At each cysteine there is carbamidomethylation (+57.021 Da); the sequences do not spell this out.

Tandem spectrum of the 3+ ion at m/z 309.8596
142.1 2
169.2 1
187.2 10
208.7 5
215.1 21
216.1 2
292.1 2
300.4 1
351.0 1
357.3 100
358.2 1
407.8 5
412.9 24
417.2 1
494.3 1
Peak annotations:
- y3 2+, 208.7
- y6 2+, 357.3
- y7 2+, 407.8
- b2, 215.1
- a2, 187.2
Rank 1: LTPAEIKR
Confidence: 0.90
Mods: none
Elemental formula: C41H74N12O12
Monoisotopic mass: 926.5549 Da
Mass error: +2.2 ppm
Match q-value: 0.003
Precursor neutral mass: 926.557 Da
Order taken from the database: P3-E5, I6-R8

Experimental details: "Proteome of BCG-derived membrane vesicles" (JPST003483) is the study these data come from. This sample is of Mycobacterium tuberculosis variant bovis BCG origin. Experimental condition: strain: BCG; material: membrane vesicles; extract: SDS-PAGE in-gel tryptic digest. The protein sample was treated with trypsin for digestion. What were the spectra measured on? LTQ Orbitrap Velos Pro. Fragments were measured at unit resolution, so match them within 0.5 m/z.